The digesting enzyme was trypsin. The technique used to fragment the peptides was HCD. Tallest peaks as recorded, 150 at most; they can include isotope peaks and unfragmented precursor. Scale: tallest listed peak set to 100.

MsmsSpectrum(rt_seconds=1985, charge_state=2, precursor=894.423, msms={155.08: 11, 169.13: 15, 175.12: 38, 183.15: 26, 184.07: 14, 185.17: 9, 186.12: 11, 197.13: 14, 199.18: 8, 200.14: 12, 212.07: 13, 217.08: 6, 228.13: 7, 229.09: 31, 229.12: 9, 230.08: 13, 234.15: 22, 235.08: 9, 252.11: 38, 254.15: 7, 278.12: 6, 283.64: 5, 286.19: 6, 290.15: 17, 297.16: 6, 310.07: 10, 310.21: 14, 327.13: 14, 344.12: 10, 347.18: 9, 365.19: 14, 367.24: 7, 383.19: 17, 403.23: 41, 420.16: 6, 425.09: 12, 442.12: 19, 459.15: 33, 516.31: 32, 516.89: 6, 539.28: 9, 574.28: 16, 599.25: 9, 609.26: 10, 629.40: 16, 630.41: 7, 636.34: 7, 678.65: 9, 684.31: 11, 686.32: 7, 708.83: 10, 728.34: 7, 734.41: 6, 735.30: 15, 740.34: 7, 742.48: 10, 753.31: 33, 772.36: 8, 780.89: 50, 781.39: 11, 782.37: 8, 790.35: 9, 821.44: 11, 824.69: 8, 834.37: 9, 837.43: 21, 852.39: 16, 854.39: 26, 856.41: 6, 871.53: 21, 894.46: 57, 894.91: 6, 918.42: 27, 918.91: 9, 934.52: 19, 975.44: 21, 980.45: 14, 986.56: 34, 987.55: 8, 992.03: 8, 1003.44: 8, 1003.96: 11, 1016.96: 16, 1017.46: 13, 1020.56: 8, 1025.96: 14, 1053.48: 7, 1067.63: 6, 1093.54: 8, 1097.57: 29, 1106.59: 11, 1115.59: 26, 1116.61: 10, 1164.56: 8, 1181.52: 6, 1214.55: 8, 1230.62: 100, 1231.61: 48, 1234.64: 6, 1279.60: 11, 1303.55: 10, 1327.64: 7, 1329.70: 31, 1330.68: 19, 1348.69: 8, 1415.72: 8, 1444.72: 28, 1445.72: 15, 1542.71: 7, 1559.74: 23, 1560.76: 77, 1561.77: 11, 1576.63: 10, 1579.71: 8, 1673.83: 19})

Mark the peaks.
ion	m/z
y1	175.12
b2-NH3	212.07
b2	229.09
y2	290.15
b3	344.12
y3	403.23
b4-NH3	442.12
b4	459.15
y4	516.31
y5	629.40
y6	742.48
y7	871.53
y8	986.56
y9-H2O	1097.57
y9	1115.59
y10	1230.62
y11	1329.70
y12	1444.72
y12 isotope	1445.72
y13-NH3	1542.71
y13	1559.74

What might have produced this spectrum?
NNDDVDEDELLIIDR (high, 99%)